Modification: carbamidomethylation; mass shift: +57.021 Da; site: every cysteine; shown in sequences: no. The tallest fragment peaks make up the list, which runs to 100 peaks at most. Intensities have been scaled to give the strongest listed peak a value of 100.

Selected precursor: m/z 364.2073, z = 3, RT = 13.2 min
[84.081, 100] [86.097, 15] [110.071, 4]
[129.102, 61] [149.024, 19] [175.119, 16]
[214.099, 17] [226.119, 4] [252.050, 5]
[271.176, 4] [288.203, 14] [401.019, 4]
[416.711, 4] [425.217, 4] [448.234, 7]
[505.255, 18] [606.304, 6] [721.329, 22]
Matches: {"KLKDTGCLR": "99%"}
Formula: C45H83N15O14S; Calculated mass: 1089.5965 Da; Matched intensity: 64%; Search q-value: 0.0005; Residues whose order the peaks leave open: K1-L2
Fragment assignments:
175.12: y1
288.20: y2
448.23: y3
505.26: y4
606.30: y5
721.33: y6
425.22: y7++
271.18: y2-NH3
84.08: imm. K-NH3
86.10: imm. L/I

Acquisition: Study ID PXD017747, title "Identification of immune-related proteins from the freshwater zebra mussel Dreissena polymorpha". The sample was prepared from Dreissena polymorpha. The digesting enzyme was trypsin. Data were collected on Q Exactive HF.